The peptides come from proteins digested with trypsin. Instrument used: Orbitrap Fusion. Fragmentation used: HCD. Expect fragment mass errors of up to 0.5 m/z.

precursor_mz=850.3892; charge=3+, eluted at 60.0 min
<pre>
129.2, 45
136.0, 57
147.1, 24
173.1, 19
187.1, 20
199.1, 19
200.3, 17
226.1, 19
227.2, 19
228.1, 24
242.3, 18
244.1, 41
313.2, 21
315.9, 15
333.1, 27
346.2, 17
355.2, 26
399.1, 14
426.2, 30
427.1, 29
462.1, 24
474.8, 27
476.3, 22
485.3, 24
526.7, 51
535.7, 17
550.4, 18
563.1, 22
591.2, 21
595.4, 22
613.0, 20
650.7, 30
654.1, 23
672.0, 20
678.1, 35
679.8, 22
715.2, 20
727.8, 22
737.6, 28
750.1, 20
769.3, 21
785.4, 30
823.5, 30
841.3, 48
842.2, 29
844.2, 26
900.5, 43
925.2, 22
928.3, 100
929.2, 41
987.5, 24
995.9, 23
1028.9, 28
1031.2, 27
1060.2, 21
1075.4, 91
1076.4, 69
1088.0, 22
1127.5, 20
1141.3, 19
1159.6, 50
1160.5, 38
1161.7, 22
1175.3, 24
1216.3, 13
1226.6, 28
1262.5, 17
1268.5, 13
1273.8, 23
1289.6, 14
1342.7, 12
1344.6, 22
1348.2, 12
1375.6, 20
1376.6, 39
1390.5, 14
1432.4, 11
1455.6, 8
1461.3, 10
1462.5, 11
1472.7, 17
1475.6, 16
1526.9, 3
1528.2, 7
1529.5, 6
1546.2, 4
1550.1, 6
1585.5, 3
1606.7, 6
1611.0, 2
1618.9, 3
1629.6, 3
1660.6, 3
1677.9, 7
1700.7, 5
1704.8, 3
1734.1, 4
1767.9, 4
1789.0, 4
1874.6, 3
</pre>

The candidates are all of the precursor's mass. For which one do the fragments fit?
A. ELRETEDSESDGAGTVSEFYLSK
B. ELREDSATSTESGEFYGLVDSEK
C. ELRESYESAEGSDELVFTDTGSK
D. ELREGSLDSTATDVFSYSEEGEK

The answer is ELREGSLDSTATDVFSYSEEGEK, option D.

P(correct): 0.99
Peak assignments: 129.2 y1-H2O, 136.0 Y immonium, 147.1 y1, 333.1 y3, 399.1 b3, 462.1 y4, 591.2 y5, 678.1 y6, 679.8 b13-NH3²⁺ or b13-H2O²⁺, 785.4 b7, 841.3 y7, 842.2 y7 13C, 900.5 b8, 928.3 y8, 929.2 y8 13C, 987.5 b9, 1075.4 y9, 1076.4 y9 13C, 1159.6 b11, 1160.5 b11 13C, 1289.6 y11, 1375.6 b13, 1390.5 y12